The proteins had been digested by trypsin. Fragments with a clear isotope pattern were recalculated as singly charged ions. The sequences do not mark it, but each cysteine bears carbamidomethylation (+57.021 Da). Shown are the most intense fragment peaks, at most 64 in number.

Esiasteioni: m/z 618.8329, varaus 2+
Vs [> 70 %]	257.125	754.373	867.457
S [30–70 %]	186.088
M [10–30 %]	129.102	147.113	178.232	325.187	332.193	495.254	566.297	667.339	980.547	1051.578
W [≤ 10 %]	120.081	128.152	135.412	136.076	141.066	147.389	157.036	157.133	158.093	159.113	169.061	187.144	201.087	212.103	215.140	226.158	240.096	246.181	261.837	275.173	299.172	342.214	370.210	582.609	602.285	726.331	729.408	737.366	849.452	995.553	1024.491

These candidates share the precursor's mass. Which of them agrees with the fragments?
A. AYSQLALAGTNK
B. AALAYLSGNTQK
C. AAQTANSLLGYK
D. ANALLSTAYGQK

ANALLSTAYGQK, labeled D.

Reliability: 0.99
Peak assignments:
129.102  y(1)-H2O
136.076  immonium Y
147.113  y(1)
158.093  a(2)
169.061  b(2)-NH3
186.088  b(2)
240.096  b(3)-NH3
257.125  b(3)
275.173  y(2)
299.172  NAL internal
332.193  y(3)
342.214  a(4)
370.210  b(4)
495.254  y(4)
566.297  y(5)
667.339  y(6)
754.373  y(7)
849.452  y(8)-H2O
867.457  y(8)
980.547  y(9)
1051.578  y(10)